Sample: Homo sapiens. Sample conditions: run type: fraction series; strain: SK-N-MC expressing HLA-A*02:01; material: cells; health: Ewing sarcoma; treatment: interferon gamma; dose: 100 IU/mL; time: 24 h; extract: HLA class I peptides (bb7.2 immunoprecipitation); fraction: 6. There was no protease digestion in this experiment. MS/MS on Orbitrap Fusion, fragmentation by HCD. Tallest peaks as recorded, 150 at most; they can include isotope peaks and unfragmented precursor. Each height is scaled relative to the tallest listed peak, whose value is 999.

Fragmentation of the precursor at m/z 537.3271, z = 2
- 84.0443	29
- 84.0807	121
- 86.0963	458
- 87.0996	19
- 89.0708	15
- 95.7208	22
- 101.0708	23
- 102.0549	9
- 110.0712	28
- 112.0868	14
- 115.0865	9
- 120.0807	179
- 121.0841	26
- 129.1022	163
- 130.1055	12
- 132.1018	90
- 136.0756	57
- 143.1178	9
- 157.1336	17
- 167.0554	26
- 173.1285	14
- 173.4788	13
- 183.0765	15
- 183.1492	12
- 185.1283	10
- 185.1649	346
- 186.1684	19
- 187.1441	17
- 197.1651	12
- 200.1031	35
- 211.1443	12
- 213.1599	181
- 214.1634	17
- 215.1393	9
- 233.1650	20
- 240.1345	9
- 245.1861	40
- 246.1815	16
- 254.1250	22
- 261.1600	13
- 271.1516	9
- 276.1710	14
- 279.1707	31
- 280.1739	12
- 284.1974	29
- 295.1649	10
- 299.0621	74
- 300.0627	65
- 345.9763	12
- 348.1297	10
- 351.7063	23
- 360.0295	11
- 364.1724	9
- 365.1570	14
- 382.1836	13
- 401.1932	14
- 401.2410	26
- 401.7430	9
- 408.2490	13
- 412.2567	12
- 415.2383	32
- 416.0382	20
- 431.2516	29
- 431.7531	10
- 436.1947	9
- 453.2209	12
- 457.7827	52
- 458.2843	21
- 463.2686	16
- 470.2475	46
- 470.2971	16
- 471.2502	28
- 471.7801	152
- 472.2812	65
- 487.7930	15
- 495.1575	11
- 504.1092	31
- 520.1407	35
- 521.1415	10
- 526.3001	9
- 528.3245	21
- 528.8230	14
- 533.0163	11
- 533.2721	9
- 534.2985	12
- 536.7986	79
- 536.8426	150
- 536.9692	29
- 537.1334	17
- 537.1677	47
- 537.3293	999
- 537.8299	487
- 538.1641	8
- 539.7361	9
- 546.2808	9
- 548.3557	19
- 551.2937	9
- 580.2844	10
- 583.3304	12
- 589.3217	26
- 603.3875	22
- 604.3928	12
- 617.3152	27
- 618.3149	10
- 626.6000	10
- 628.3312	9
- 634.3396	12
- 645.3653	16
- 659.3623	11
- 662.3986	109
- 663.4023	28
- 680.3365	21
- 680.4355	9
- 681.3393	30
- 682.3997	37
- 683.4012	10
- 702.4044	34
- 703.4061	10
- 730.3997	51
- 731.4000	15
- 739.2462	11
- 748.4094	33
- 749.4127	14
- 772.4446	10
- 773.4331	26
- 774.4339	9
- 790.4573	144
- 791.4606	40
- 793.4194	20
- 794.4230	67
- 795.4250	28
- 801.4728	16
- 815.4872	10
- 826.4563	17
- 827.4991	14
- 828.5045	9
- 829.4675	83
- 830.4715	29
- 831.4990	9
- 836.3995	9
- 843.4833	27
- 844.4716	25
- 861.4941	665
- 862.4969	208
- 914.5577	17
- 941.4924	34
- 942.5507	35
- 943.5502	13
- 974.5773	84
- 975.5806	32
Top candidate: VLAQNRFLL
How sure: 99%
Mods: none | Formula: C50H84N14O12 | Share of listed intensity explained: 70% | Bonds covered: 8 of 8 | Source protein: Ribonuclease inhibitor (RNH1, P13489) | Protein positions: 336-344 | Taxon: Homo sapiens | Precursor neutral mass: 1072.640 Da
Interpreted peaks: imm(Q-NH3) 84.0443 | imm(L/I) 86.0963 | imm(L/I) isotope 87.0996 | imm(Q) 101.0708 | imm(R-NH3) 112.0868 | imm(F) 120.0807 | imm(F) isotope 121.0841 | y1 132.1018 | internal-LA-CO 157.1336 | internal-LA 185.1283 | a2 185.1649 | a2 isotope 186.1684 | internal-AQ 200.1031 | b2 213.1599 | b2 isotope 214.1634 | internal-FL-CO 233.1650 | y2 245.1861 | internal-FL 261.1600 | internal-NR 271.1516 | b3 284.1974 | b4 412.2567 | b7 2+ 415.2383 | y7 2+ 431.2516 | y7 2+ isotope 431.7531 | b8-NH3 2+ 463.2686 | internal-AQNR 470.2475 | internal-AQNR isotope 471.2502 | b8 2+ 471.7801 | b8 2+ isotope 472.2812 | y8 2+ 487.7930 | b5 526.3001 | precursor-H2O 2+ 528.3245 | precursor-H2O 2+ isotope 528.8230 | precursor 2+ 537.3293 | precursor 2+ isotope 537.8299 | internal-QNRF 546.2808 | y4 548.3557 | y5 662.3986 | y5 isotope 663.4023 | b6 682.3997 | b6 isotope 683.4012 | y6-NH3 773.4331 | y6-NH3 isotope 774.4339 | y6 790.4573 | y6 isotope 791.4606 | a7 801.4728 | b7 829.4675 | b7 isotope 830.4715 | y7-NH3 844.4716 | y7 861.4941 | y7 isotope 862.4969 | a8 914.5577 | b8 942.5507 | b8 isotope 943.5502 | y8 974.5773 | y8 isotope 975.5806